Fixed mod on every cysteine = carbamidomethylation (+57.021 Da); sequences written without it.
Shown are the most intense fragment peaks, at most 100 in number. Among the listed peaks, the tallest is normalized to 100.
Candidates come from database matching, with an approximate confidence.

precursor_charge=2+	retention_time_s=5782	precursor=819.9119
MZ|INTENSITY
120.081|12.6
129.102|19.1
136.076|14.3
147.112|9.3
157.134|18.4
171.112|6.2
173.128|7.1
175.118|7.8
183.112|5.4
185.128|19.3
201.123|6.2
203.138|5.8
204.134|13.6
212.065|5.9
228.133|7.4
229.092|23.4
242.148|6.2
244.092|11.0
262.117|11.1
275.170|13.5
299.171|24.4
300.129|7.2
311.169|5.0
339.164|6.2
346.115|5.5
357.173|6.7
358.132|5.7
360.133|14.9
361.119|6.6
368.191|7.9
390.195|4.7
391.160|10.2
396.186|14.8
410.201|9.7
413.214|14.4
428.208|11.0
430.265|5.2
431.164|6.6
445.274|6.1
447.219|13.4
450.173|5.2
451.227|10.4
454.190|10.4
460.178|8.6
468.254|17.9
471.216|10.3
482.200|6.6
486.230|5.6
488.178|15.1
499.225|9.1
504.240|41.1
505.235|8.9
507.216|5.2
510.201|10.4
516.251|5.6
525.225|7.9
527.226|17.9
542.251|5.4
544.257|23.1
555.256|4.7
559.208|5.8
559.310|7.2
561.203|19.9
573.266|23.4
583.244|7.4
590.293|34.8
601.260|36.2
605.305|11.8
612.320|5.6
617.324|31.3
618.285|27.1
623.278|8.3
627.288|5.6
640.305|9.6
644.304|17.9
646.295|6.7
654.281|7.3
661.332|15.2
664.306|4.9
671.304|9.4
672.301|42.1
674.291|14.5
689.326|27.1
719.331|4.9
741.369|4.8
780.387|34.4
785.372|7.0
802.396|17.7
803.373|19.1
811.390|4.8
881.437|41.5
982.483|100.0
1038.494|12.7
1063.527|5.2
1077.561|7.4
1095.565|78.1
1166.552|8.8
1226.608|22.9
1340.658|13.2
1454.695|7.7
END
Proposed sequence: LANNMLTTYLGGDAGK, 99%
Modifications: none | Calculated monoisotopic mass: 1637.8083 Da | Precursor error: +0.6 ppm | Share of listed intensity explained: 49% | Backbone bonds with an ion: 14 of 15 | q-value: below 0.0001 | Neutral mass: 1637.809 Da | Order not fixed by the main ion series: L1-A2
Ions assigned: [(129.102, "y_1-H2O"), (136.076, "immonium Y"), (147.112, "y_1"), (157.134, "a_2"), (171.112, "int LG"), (185.128, "b_2"), (204.134, "y_2"), (228.133, "int LGG"), (229.092, "int NN"), (244.092, "int GDA"), (275.170, "y_3"), (299.171, "b_3"), (300.129, "int ANN"), (360.133, "int NNM"), (390.195, "y_4"), (396.186, "b_4-NH3"), (413.214, "b_4"), (447.219, "y_5"), (486.230, "y_6-H2O"), (504.240, "y_6"), (527.226, "b_5-NH3"), (544.257, "b_5"), (617.324, "y_7"), (640.305, "b_6-NH3"), (719.331, "y_14-NH3++"), (780.387, "y_8"), (811.390, "precursor-NH3++"), (881.437, "y_9"), (982.483, "y_10"), (1077.561, "y_11-H2O"), (1095.565, "y_11"), (1226.608, "y_12"), (1340.658, "y_13"), (1454.695, "y_14")]

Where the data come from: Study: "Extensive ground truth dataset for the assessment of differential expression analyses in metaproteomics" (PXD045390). Enzyme: trypsin. Setup: Orbitrap Exploris 480, HCD.